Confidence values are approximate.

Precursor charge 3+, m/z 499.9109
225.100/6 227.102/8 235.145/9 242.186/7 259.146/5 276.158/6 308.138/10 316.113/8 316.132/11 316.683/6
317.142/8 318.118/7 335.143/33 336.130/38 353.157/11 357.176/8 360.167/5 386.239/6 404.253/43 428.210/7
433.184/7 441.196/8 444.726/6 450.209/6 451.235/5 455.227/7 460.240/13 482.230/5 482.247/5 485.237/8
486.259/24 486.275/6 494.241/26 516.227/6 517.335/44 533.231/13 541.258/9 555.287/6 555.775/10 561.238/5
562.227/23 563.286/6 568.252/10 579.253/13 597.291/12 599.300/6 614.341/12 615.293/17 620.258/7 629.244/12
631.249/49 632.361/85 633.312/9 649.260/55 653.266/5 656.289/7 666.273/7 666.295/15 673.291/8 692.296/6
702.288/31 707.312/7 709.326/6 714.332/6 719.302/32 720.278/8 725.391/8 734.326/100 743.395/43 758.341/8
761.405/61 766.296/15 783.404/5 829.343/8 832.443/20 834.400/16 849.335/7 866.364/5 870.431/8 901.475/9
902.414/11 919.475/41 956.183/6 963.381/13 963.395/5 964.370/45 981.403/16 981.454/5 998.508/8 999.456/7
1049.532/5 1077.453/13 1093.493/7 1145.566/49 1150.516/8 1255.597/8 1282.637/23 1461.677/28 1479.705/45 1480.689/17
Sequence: QSHPESAEDLKEK
Certainty: confident, 99%
Elemental formula: C62H100N18O25; Calculated monoisotopic mass: 1496.7107 Da; Bond coverage: 10 of 12; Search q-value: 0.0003; From protein: Spectrin alpha chain, non-erythrocytic 1 (Sptan1, P16546); Residues: 1301-1313; Taxon: Mus musculus; Measured neutral mass: 1496.711 Da; Order not fixed by the main ion series: Q1-S2, E12-K13
Fragment matches: 225.100 -> SH internal, 227.102 -> PE internal, 242.186 -> LK internal, 276.158 -> y2, 316.113 -> AED internal, 316.683 -> y5(2+), 335.143 -> b3-H2O, 336.130 -> b3-NH3, 353.157 -> b3, 386.239 -> y3-H2O, 404.253 -> y3, 433.184 -> b4-NH3, 450.209 -> b4, 451.235 -> y8-H2O(2+), 460.240 -> y8(2+), 486.259 -> EDLK internal, 494.241 -> precursor-NH3(3+), 517.335 -> y4, 561.238 -> b5-H2O, 562.227 -> b5-NH3, 579.253 -> b5, 629.244 -> PESAED internal, 632.361 -> y5, 633.312 -> y11-NH3(2+), 649.260 -> b6-NH3, 743.395 -> y6-H2O, 761.405 -> y6, 832.443 -> y7, 849.335 -> b8-NH3, 866.364 -> b8, 919.475 -> y8, 963.381 -> b9-H2O, 964.370 -> b9-NH3, 981.403 -> b9, 1077.453 -> b10-NH3, 1145.566 -> y10, 1282.637 -> y11

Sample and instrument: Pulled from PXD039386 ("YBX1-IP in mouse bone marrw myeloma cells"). The analysed material came from Mus musculus. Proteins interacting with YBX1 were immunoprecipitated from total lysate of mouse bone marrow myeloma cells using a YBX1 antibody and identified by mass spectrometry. Cell lysis, YBX1 immunoprecipitation, SDS-PAGE, in-gel reduction (DTT), alkylation (iodoacetamide) and trypsin digestion, peptide extraction with acetonitrile/formic acid; LC-MS/MS on Q Exactive HF. Experimental condition: material: bone marrow myeloma cells; treatment: immunoprecipitation with anti-YBX1 antibody; extract: YBX1 immunoprecipitate, in-gel trypsin digest. Digestion of the proteins employed trypsin. Note that the data were acquired on Q Exactive HF with CID fragmentation.